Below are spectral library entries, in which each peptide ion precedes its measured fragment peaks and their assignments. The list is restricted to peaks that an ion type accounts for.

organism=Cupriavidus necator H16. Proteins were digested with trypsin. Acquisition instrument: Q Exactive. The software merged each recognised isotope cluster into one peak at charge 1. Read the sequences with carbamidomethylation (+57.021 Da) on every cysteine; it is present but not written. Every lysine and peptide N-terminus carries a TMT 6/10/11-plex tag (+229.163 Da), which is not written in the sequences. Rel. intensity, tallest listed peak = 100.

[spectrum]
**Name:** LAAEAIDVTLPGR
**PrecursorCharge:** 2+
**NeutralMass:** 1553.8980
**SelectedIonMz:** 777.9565
102.056 [2] (imm E) | 112.088 [4] (imm R-17) | 155.082 [2] (internal-PG) | 157.109 [1] (y1-18) | 158.093 [3] (y1-17) | 175.120 [16] (y1)
183.114 [1] (internal-VT-18) | 201.088 [1] (internal-AE) | 201.124 [2] (internal-VT) | 215.115 [2] (y2-17) | 229.120 [1] (internal-ID) | 230.172 [45] (intact tag)
272.125 [1] (internal-AAE) | 300.157 [1] (internal-AID) | 312.168 [17] (y3-17) | 315.261 [12] (a1) | 329.195 [13] (y3) | 343.256 [19] (b1)
386.298 [2] (a2) | 414.294 [12] (b2) | 425.253 [2] (y4-17) | 442.279 [4] (y4) | 457.335 [1] (a3) | 485.331 [7] (b3)
543.328 [3] (y5) | 586.378 [2] (a4) | 614.373 [12] (b4) | 642.395 [28] (y6) | 685.411 [12] (b5) | 740.397 [1] (y7-17)
757.424 [4] (y7) | 798.495 [8] (b6) | 870.508 [3] (y8) | 913.522 [20] (b7) | 941.544 [6] (y9) | 1012.590 [4] (b8)
1070.591 [4] (y10) | 1095.627 [5] (b9-18) | 1113.645 [5] (b9) | 1141.624 [8] (y11) | 1208.709 [1] (b10-18) | 1212.662 [14] (y12)
1226.718 [1] (b10) | 1554.910 [100] (prec)
Posterior probability: 0.99

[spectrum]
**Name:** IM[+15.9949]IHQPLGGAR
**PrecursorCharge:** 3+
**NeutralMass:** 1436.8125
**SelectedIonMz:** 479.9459
101.072 [14] (imm Q) | 104.054 [3] (imm M) | 110.072 [100] (imm H) | 112.088 [9] (imm R-17) | 158.093 [14] (y1-17) | 175.120 [40] (y1)
229.131 [3] (y2-17) | 230.172 [86] (intact tag) | 315.261 [24] (a1) | 343.175 [5] (y4-17) | 343.257 [28] (b1) | 360.201 [13] (y4)
426.294 [17] (b2-64) | 473.287 [13] (y5) | 490.292 [21] (b2) | 539.378 [20] (b3-64) | 553.310 [4] (y6-17) | 570.338 [48] (y6)
575.381 [10] (a3) | 603.376 [14] (b3) | 676.437 [12] (b4-64) | 681.370 [8] (y7-17) | 698.398 [3] (y7) | 712.441 [19] (a4)
740.435 [10] (b4) | 868.499 [3] (b5)
Posterior probability: 0.99

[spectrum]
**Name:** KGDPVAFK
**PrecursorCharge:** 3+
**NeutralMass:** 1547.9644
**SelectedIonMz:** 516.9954
120.082 [3] (imm F) | 230.172 [34] (intact tag) | 376.278 [17] (y1) | 523.346 [8] (y2) | 559.437 [2] (a1) | 594.383 [11] (y3)
693.452 [2] (y4) | 759.481 [100] (b3) | 790.505 [24] (y5) | 856.534 [4] (b4) | 927.608 [6] (a5) | 955.602 [5] (b5)
1026.640 [3] (b6)
Posterior probability: 0.99

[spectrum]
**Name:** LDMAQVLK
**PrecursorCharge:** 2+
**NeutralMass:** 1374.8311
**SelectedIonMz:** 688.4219
101.072 [3] (imm Q) | 104.054 [2] (imm M) | 230.172 [62] (intact tag) | 315.261 [9] (a1) | 343.256 [12] (b1) | 376.278 [33] (y1)
430.288 [4] (a2) | 458.284 [26] (b2) | 489.362 [16] (y2) | 588.431 [7] (y3) | 589.324 [8] (b3) | 660.361 [9] (b4)
699.463 [2] (y4-17) | 716.489 [5] (y4) | 760.425 [4] (a5) | 787.528 [5] (y5) | 788.420 [18] (b5) | 859.494 [3] (a6)
887.490 [12] (b6) | 918.566 [8] (y6) | 1000.572 [6] (b7) | 1033.595 [6] (y7) | 1375.845 [100] (prec)
Posterior probability: 0.99

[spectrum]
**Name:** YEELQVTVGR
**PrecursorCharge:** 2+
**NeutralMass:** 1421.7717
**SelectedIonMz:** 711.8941
101.072 [4] (imm Q) | 102.056 [2] (imm E) | 112.088 [6] (imm R-17) | 136.077 [3] (imm Y) | 158.093 [5] (y1-17) | 175.120 [16] (y1)
215.115 [3] (y2-17) | 230.172 [32] (intact tag) | 232.142 [2] (y2) | 314.185 [1] (y3-17) | 365.241 [3] (a1) | 393.235 [4] (b1)
432.260 [2] (y4) | 494.282 [2] (a2) | 522.279 [4] (b2) | 531.328 [1] (y5) | 623.325 [1] (a3) | 651.321 [9] (b3)
659.381 [2] (y6) | 764.406 [9] (b4) | 772.470 [4] (y7) | 864.472 [1] (a5) | 892.464 [12] (b5) | 901.513 [4] (y8)
991.532 [4] (b6) | 1030.554 [5] (y9) | 1074.567 [1] (b7-18) | 1092.580 [5] (b7) | 1422.778 [100] (prec)
Posterior probability: 0.99